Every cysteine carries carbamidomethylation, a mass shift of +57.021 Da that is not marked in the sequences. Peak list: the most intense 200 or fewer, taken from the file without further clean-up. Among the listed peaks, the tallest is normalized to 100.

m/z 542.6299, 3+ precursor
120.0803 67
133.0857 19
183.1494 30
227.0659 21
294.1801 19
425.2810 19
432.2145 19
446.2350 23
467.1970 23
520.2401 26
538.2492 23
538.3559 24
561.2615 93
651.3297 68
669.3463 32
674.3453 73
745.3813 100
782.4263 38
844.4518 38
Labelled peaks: 446.24: y4 | 561.26: y5 +D | 674.35: y6 +L | 745.38: y7 +A | 844.45: y8 +V | 669.35: b6 | 782.43: b7 +I | 227.07: b2-H2O | 538.25: b5-H2O | 651.33: b6-H2O | 538.36: int. PITLI
Candidate: EDPITLIVALDNQGK
Certainty: 90%
Modifications: none
Formula: C71H120N18O25
Share of listed intensity explained: 71%
Organism: Nezara viridula
Precursor neutral mass: 1624.868 Da
Order not shown by the fragments: E1-L6, N12-K15

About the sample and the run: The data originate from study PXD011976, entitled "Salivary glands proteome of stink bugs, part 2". The analysed material came from Nezara viridula. Experimental condition: material: salivary glands; sex and stage: mature female; extract: soluble protein extract, trypsin digest. Digested with trypsin. Which instrument? Q Exactive Plus.